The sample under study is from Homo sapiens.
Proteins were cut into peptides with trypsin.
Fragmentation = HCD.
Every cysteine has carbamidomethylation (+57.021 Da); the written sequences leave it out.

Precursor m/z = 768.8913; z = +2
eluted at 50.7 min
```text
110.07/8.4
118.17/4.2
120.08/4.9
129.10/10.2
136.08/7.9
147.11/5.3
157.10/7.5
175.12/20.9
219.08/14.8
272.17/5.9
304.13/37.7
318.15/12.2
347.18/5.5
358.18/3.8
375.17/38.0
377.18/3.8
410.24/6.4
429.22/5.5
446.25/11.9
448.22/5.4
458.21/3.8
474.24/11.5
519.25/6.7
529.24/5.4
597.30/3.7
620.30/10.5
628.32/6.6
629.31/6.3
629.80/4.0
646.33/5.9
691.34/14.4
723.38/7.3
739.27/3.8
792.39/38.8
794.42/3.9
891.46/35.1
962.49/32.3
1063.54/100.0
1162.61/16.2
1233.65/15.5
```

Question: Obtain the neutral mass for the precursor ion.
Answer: 1535.768 Da; that is (m/z − 1.00728) times 2.

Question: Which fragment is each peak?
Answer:
- 175.12: y1+
- 377.18: y3+
- 448.22: y4+
- 519.25: y5+
- 620.30: y6+
- 691.34: y7+
- 792.39: y8+
- 891.46: y9+
- 962.49: y10+
- 1063.54: y11+
- 1162.61: y12+
- 1233.65: y13+
- 157.10: b2+
- 304.13: b3+
- 375.17: b4+
- 474.24: b5+
- 646.33: b7+
- 410.24: b5-CH4SO+
- 628.32: b7-H2O+
- 129.10: a2+
- 347.18: a4+
- 446.25: a5+
- 219.08: int. M(+15.99)A
- 318.15: int. VM(+15.99)A

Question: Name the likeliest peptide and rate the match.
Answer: GVM(+15.99)AVTAVTATAASDR
ID confidence: 0.99

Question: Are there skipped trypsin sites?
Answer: Zero missed sites.

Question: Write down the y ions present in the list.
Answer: y1, y3, y4, y5, y6, y7, y8, y9, y10, y11, y12 and y13.